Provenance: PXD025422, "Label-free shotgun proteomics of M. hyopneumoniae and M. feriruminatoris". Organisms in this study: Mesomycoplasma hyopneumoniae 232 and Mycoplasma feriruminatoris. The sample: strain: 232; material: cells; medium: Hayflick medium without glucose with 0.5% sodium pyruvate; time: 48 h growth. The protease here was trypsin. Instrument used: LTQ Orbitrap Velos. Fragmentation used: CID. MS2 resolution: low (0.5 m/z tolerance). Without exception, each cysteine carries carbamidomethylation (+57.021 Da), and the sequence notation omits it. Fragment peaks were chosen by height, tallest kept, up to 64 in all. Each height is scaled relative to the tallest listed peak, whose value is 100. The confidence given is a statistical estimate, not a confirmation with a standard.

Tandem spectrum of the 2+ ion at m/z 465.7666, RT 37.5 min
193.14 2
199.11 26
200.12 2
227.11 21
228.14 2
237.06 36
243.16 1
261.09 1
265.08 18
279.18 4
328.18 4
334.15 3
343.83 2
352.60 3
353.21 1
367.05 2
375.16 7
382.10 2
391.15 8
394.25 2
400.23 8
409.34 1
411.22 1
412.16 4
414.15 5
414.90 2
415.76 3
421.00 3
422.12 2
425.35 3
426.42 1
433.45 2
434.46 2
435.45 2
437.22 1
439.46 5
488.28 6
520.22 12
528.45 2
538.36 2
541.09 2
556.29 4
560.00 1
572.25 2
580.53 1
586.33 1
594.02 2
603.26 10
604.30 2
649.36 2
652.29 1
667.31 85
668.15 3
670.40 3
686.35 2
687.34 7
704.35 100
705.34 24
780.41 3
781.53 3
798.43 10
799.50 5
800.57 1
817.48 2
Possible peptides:
1. LITDINKN: firm
Molecular formula: C40H71N11O14
Error: +0.5 ppm
Matched intensity: 49%
Bond coverage: 7 of 7
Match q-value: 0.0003
Protein: ABC transporter substrate-binding protein PnrA-like domain-containing protein (mhp623, Q5ZZT4)
Protein's organism: Mesomycoplasma hyopneumoniae
Neutral mass: 929.519 Da
Residues whose order the peaks leave open: none
Peak labels: 199.11 is a2; 227.11 is b2; 328.18 is b3; 352.60 is y6(2+); 375.16 is y3; 488.28 is y4; 538.36 is b5-18; 556.29 is b5; 603.26 is y5; 604.30 is y5 M+1; 670.40 is b6; 687.34 is y6-17; 704.35 is y6; 705.34 is y6 M+1; 780.41 is b7-18; 798.43 is b7; 799.50 is b7 M+1; 817.48 is y7